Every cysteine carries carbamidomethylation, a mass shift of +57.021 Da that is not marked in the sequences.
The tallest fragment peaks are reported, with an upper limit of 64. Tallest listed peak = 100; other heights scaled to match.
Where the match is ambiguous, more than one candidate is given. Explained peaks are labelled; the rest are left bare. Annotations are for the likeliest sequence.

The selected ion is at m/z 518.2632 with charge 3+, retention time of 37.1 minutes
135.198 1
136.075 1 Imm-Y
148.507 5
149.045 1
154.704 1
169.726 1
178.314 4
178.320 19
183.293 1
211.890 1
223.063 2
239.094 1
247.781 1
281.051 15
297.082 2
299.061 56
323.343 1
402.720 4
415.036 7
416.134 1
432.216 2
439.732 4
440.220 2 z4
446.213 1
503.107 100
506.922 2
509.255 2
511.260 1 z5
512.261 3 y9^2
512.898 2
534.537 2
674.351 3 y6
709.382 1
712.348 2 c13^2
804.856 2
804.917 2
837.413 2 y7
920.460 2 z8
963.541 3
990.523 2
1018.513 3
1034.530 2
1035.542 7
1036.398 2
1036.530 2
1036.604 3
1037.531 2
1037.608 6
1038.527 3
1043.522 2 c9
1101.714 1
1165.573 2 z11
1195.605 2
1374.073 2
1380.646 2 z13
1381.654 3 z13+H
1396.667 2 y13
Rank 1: RNTGTSVYFAPDPK 0.90
Monoisotopic mass: 1551.7682 Da; Cleavages seen: 9 of 13; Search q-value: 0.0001; Order not shown by the fragments: N2-T3, G4-T5, P11-P13

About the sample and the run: Sample details: organism: Homo sapiens; method: Orbitrap Fusion Lumos, trypsin digest, EThcD. Proteins were proteolysed with trypsin. For these spectra the fragmentation method was EThcD.